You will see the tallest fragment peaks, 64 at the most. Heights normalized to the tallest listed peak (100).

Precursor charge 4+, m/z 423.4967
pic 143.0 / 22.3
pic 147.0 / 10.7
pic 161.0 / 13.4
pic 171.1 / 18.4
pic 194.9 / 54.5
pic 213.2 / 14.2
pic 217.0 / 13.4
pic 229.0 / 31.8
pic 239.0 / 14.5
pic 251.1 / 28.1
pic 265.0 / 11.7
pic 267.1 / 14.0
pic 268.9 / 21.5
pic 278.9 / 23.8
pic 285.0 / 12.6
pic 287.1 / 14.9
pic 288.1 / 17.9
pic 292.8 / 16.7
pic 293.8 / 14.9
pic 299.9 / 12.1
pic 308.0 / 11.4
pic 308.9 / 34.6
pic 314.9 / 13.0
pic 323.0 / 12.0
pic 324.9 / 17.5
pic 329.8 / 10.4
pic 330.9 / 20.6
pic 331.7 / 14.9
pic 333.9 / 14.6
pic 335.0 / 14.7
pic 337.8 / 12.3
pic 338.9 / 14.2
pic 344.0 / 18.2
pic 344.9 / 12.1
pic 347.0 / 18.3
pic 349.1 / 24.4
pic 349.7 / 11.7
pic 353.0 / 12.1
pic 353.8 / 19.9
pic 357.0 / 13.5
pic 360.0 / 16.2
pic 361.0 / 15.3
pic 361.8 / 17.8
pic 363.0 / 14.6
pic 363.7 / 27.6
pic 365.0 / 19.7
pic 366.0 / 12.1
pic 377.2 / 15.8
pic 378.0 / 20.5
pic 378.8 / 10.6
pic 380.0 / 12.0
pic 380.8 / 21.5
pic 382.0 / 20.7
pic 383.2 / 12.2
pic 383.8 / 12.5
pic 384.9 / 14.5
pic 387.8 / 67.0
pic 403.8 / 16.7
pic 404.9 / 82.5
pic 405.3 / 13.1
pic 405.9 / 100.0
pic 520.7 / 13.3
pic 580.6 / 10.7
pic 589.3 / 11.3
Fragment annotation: 147.0 [y1 +K], 589.3 [y10++], 171.1 [b2 +AV]
Peptide: AVVPFHPDIPRITTK 0.99
PTMs: none
Calculated mass: 1689.9566 Da
Error: +0.6 ppm

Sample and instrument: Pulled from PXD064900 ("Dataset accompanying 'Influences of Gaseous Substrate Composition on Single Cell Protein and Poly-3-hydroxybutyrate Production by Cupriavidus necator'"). Source species: Cupriavidus necator H16. Cleavage enzyme: trypsin. Spectra were acquired on Orbitrap Fusion Lumos. Fragment tolerance: 0.5 m/z.